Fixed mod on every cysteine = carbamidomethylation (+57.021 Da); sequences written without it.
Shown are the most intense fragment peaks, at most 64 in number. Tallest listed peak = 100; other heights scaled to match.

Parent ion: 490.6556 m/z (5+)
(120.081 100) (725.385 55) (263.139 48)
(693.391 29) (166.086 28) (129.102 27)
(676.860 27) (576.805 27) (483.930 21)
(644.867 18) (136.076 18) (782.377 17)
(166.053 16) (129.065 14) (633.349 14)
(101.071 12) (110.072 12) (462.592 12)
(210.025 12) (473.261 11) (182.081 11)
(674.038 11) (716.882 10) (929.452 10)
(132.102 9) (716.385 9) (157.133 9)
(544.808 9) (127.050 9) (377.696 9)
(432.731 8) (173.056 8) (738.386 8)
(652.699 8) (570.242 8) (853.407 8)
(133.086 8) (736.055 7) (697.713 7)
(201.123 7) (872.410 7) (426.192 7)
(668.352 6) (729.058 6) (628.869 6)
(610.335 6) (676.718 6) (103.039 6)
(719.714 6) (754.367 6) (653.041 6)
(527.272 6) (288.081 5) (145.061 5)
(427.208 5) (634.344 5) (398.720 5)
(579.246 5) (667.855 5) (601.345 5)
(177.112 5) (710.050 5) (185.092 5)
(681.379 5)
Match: AGDDAPRAVFPSIVGRPRHQGVM[Oxidation] [99%]
Mods: oxidation on M23 | Formula: C105H169N35O31S | Monoisotopic mass: 2448.2444 Da | Precursor error: -1.2 ppm | Intensity explained: 59% | Cleavages seen: 13 of 22 | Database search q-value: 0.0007 | Precursor neutral mass: 2448.242 Da
What each peak is: {"a2": 101.071, "Imm-H": 110.072, "Imm-F": 120.081, "b2": 129.065, "int. GD-CO": 145.061, "y1": 166.053, "int. GD": 173.056, "int. PS": 185.092, "y2-CH4SO": 201.123, "int. GDD": 288.081, "b9^2+": 427.208, "y13^3+": 483.930, "y9^2+": 527.272, "y10-CH4SO^2+": 544.808, "y5-NH3": 570.242, "y10^2+": 576.805, "y11-CH4SO^2+": 601.345, "y11^2+": 633.349, "y12-CH4SO^2+": 644.867, "y12-H2O^2+": 667.855, "y12-NH3^2+": 668.352, "y18^3+": 674.038, "y12^2+": 676.860, "y13-CH4SO^2+": 693.391, "y19^3+": 697.713, "b20^3+": 710.050, "y13-H2O^2+": 716.385, "y13-NH3^2+": 716.882, "y13^2+": 725.385, "b21^3+": 729.058, "y20^3+": 736.055, "b9": 853.407}

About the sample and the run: The analysed material came from Homo sapiens. Recorded for this sample: material: prefrontal cortex, sarkosyl-insoluble filament extract; clinical group: FTLD-TDP type C; extract: sarkosyl-insoluble, chymotrypsin digest; fraction: 1. Proteins were subjected to digestion with chymotrypsin. Mass spectrometer: Q Exactive Plus. Fragmentation method: HCD.